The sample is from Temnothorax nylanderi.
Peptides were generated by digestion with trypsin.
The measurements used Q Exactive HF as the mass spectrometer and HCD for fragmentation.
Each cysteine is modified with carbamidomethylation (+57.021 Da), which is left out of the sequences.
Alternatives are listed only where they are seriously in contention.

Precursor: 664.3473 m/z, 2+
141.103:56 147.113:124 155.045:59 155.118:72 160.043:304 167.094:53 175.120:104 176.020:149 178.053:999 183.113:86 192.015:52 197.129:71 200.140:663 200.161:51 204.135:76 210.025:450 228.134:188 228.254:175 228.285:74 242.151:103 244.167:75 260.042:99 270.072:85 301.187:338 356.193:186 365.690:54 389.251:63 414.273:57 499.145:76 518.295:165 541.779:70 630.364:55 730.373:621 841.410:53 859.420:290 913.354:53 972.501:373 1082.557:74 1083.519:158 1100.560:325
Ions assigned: y(1) 175.120 | y(3) 389.251 | y(4) 518.295 | y(6) 730.373 | y(6)++ 365.690 | y(7) 859.420 | y(8) 972.501 | y(9) 1100.560 | b(2) 228.134 | b(3) 356.193 | y(7)-H2O 841.410 | y(9)-H2O 1082.557 | y(9)-H2O++ 541.779 | a(2) 200.140 | int(IQ) 242.151
Likeliest peptide: NIQLEPDEITR, probability 99%
Modifications: none | Elemental formula: C56H94N16O21 | Calculated mass: 1326.6779 Da | Error: +1.6 ppm | Intensity explained: 46% | Cleavages seen: 7 of 10 | Measured neutral mass: 1326.680 Da | Residues whose order the peaks leave open: N1-I2, P6-D7, I9-T10